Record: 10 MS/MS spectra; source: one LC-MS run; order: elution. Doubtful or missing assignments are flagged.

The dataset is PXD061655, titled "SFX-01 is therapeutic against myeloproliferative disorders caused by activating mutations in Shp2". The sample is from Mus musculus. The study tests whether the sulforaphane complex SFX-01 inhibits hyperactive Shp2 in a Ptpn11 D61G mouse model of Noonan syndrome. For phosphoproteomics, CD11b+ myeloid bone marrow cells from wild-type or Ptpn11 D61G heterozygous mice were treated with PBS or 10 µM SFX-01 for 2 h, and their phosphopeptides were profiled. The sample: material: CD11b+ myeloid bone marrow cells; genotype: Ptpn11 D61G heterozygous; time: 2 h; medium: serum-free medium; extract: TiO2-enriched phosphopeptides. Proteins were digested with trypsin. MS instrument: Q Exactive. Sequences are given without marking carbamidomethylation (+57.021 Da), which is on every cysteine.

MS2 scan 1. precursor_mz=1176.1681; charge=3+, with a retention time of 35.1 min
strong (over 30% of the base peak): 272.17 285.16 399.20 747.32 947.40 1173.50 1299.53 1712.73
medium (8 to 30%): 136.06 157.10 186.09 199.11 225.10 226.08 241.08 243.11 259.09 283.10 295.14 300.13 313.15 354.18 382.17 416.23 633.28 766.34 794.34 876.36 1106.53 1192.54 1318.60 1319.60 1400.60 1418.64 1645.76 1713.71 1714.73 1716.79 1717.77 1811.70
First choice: VGQNPDTASQGHPEVQAPSQTGS(+79.97)PEAENGCGSPR
Estimated probability: 90%
Other contenders: none in contention
Annotated peaks: [(272.17, "y2+"), (416.23, "y4+"), (633.28, "y6+"), (747.32, "y7+"), (876.36, "y8+"), (947.40, "y9+"), (1173.50, "y11+"), (157.10, "b2+"), (285.16, "b3+"), (399.20, "b4+"), (1192.54, "b12+"), (1418.64, "b14+"), (1645.76, "b16+"), (1716.79, "b17+"), (1299.53, "y13-H3PO4+"), (1712.73, "y17-H3PO4+"), (382.17, "b4-NH3+"), (766.34, "b8-NH3+"), (186.09, "internal GQ"), (243.11, "internal QN"), (295.14, "internal PSQ-H2O"), (300.13, "internal GQN"), (313.15, "internal PSQ")]

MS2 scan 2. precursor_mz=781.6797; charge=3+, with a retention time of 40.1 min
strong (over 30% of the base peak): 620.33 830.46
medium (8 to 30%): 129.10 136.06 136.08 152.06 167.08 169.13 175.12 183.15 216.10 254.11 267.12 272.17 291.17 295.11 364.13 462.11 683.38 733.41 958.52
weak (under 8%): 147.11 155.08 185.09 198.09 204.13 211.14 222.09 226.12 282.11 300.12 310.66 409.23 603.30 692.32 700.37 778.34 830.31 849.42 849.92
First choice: MYS(+79.97)PSPSDGPASQQPLPNHPR
Estimated probability: 90%
Other contenders: MYSPS(+79.97)PSDGPASQQPLPNHPR (confidence 5%)
The peaks do not settle the modification site.
Annotated peaks (first sequence): [(175.12, "y1+"), (272.17, "y2+"), (409.23, "y3+"), (620.33, "y5+"), (310.66, "y5++"), (733.41, "y6+"), (830.46, "y7+"), (958.52, "y8+"), (849.42, "y16++"), (295.11, "b2+"), (462.11, "b3+"), (603.30, "y5-NH3+"), (364.13, "b3-H3PO4+"), (267.12, "a2+"), (155.08, "internal GP"), (167.08, "internal PS-H2O"), (183.15, "internal PL-CO"), (185.09, "internal PS"), (198.09, "internal SQ-H2O"), (211.14, "internal PL"), (216.10, "internal SQ"), (226.12, "internal QP"), (282.11, "internal PSD-H2O"), (300.12, "internal PSD"), (136.08, "imm(Y)")]

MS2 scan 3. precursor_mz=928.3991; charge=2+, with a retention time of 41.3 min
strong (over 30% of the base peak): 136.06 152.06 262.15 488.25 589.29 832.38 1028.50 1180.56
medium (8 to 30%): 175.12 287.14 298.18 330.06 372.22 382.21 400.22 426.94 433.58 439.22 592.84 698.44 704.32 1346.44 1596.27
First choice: SAAGLCTS(+79.97)PVQDTPESR
Estimated probability: 90%
Other contenders: SAAGLCT(+79.97)SPVQDTPESR (confidence 10%)
The peaks do not settle the modification site.
Annotated peaks (first sequence): [(175.12, "y1+"), (262.15, "y2+"), (488.25, "y4+"), (589.29, "y5+"), (704.32, "y6+"), (832.38, "y7+"), (1028.50, "y9+"), (287.14, "b4+"), (400.22, "b5+"), (382.21, "b5-H2O+"), (372.22, "a5+")]

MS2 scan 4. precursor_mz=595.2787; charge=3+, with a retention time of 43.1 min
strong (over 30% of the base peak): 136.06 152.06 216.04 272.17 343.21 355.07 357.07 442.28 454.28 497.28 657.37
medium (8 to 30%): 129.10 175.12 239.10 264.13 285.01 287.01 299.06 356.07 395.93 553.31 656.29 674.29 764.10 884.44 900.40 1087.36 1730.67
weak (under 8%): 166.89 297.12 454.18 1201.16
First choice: APTSTDTPIY(+79.97)SQVAPR
Estimated probability: 90%
Other contenders: none in contention
Annotated peaks: [(175.12, "y1+"), (272.17, "y2+"), (343.21, "y3+"), (442.28, "y4+"), (657.37, "y6+"), (900.40, "y7+"), (674.29, "b7+"), (884.44, "b9+"), (553.31, "y5-NH3+"), (656.29, "b7-H2O+"), (454.18, "internal PIY(+79.97)"), (216.04, "imm(Y(ph))")]

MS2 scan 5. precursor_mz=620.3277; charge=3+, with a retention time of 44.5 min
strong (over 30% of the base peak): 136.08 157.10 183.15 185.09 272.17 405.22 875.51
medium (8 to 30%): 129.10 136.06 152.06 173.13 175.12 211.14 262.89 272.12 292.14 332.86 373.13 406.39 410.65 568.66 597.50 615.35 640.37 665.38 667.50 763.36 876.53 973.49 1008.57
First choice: SPSPLPGHIPIPARS(+79.97)PR
Estimated probability: 90%
Other contenders: none in contention
Annotated peaks: [(175.12, "y1+"), (272.17, "y2+"), (763.36, "y6+"), (973.49, "y8+"), (185.09, "b2+"), (272.12, "b3+"), (665.38, "y6-H3PO4+"), (875.51, "y8-H3PO4+"), (640.37, "y12-H3PO4++"), (157.10, "a2+"), (183.15, "internal PL-CO"), (211.14, "internal PL"), (292.14, "internal PGH"), (405.22, "internal LPGH")]

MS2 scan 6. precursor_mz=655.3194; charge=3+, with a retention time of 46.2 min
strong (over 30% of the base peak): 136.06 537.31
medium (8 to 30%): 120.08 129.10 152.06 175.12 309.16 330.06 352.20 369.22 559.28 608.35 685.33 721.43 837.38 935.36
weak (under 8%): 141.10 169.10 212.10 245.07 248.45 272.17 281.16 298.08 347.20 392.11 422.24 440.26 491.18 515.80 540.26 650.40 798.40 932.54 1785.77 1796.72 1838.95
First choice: ATFHT(+79.97)PEAPPNLAPAPPR
Estimated probability: 80%
Other contenders: AT(+79.97)FHTPEAPPNLAPAPPR (confidence 15%)
The peaks do not settle the modification site.
Annotated peaks (first sequence): [(175.12, "y1+"), (272.17, "y2+"), (369.22, "y3+"), (440.26, "y4+"), (537.31, "y5+"), (608.35, "y6+"), (721.43, "y7+"), (932.54, "y9+"), (935.36, "b8+"), (352.20, "y3-NH3+"), (540.26, "b5-H3PO4+"), (837.38, "b8-H3PO4+"), (141.10, "internal AP-CO"), (169.10, "internal AP"), (212.10, "internal PN"), (309.16, "internal PPN"), (422.24, "internal PPNL"), (120.08, "imm(F)")]

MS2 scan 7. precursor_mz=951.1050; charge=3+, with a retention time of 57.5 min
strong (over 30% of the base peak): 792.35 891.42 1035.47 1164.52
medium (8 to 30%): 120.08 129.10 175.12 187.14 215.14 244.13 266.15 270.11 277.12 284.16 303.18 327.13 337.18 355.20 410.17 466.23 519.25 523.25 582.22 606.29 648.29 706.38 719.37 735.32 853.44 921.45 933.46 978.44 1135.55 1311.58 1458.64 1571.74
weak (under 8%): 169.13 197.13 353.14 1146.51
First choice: LTS(+79.97)AEGPVTTDKLFFEGSVGSESEAGR
Estimated probability: 95%
Other contenders: none in contention
Annotated peaks: [(175.12, "y1+"), (303.18, "y3+"), (519.25, "y5+"), (648.29, "y6+"), (735.32, "y7+"), (792.35, "y8+"), (891.42, "y9+"), (978.44, "y10+"), (1035.47, "y11+"), (1164.52, "y12+"), (1311.58, "y13+"), (1458.64, "y14+"), (1571.74, "y15+"), (1135.55, "y22++"), (215.14, "b2+"), (582.22, "b5+"), (1146.51, "y12-H2O+"), (197.13, "b2-H2O+"), (284.16, "b3-H3PO4+"), (355.20, "b4-H3PO4+"), (187.14, "a2+"), (244.13, "internal DK"), (277.12, "internal FE"), (120.08, "imm(F)")]

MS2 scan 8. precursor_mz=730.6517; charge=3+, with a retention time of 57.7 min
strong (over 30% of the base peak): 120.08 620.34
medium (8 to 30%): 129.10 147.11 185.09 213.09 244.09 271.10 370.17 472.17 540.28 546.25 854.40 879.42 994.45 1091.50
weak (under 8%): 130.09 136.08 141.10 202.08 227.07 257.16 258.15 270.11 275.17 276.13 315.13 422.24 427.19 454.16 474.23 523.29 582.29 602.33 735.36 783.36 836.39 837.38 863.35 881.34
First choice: SNS(+79.97)VGIQDAFPDGSDPTFQK
Estimated probability: 90%
Other contenders: S(+79.97)NSVGIQDAFPDGSDPTFQK (confidence 10%)
The peaks do not settle the modification site.
Annotated peaks (first sequence): [(147.11, "y1+"), (275.17, "y2+"), (422.24, "y3+"), (523.29, "y4+"), (620.34, "y5+"), (735.36, "y6+"), (879.42, "y8+"), (994.45, "y9+"), (1091.50, "y10+"), (546.25, "y10++"), (202.08, "b2+"), (881.34, "b8+"), (129.10, "y1-H2O+"), (130.09, "y1-NH3+"), (257.16, "y2-H2O+"), (258.15, "y2-NH3+"), (602.33, "y5-H2O+"), (271.10, "b3-H3PO4+"), (370.17, "b4-H3PO4+"), (427.19, "b5-H3PO4+"), (540.28, "b6-H3PO4+"), (783.36, "b8-H3PO4+"), (854.40, "b9-H3PO4+"), (185.09, "internal PD-CO"), (213.09, "internal PD"), (244.09, "internal QD"), (270.11, "internal PDG"), (276.13, "internal FQ"), (315.13, "internal QDA"), (472.17, "internal PDGSD"), (474.23, "internal PTFQ"), (120.08, "imm(F)")]

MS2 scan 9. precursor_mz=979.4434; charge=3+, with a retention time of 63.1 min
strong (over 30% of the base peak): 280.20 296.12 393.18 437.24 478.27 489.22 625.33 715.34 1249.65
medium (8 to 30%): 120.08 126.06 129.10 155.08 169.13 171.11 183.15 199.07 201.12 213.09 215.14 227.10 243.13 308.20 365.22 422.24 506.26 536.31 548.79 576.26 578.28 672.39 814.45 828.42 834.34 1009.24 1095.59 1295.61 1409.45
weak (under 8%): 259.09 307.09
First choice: (-17.03)-QSPPLEVS(+79.97)DGEADGLEPGPGLLHGETGSK
Estimated probability: 90%
Other contenders: none in contention
Annotated peaks: [(578.28, "y6+"), (715.34, "y7+"), (828.42, "y8+"), (1095.59, "y11+"), (1249.65, "y13+"), (625.33, "y13++"), (199.07, "b2+"), (296.12, "b3+"), (393.18, "b4+"), (506.26, "b5+"), (129.10, "y1-H2O+"), (478.27, "a5+"), (155.08, "internal PG"), (171.11, "internal GL"), (215.14, "internal LE-CO"), (227.10, "internal EP"), (243.13, "internal LE"), (308.20, "internal PPL"), (422.24, "internal PGPGL"), (437.24, "internal PPLE"), (536.31, "internal PPLEV")]

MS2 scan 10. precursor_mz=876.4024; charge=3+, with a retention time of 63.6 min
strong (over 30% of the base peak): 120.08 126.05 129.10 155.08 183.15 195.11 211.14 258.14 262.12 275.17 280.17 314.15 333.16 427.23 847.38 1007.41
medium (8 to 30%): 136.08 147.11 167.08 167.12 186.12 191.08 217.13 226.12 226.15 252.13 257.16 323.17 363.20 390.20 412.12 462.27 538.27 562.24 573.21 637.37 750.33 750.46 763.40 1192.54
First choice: LPFS(+79.97)PIITLEEDGKCPSTGDDQK
Estimated probability: 98%
Other contenders: none in contention
Annotated peaks: [(147.11, "y1+"), (275.17, "y2+"), (390.20, "y3+"), (562.24, "y5+"), (750.33, "y7+"), (847.38, "y8+"), (1007.41, "y9+"), (1192.54, "y11+"), (211.14, "b2+"), (129.10, "y1-H2O+"), (257.16, "y2-H2O+"), (258.14, "y2-NH3+"), (427.23, "b4-H3PO4+"), (637.37, "b6-H3PO4+"), (750.46, "b7-H3PO4+"), (183.15, "a2+"), (186.12, "internal GK"), (412.12, "internal PFS(+79.97)"), (573.21, "internal PSTGDD"), (120.08, "imm(F)")]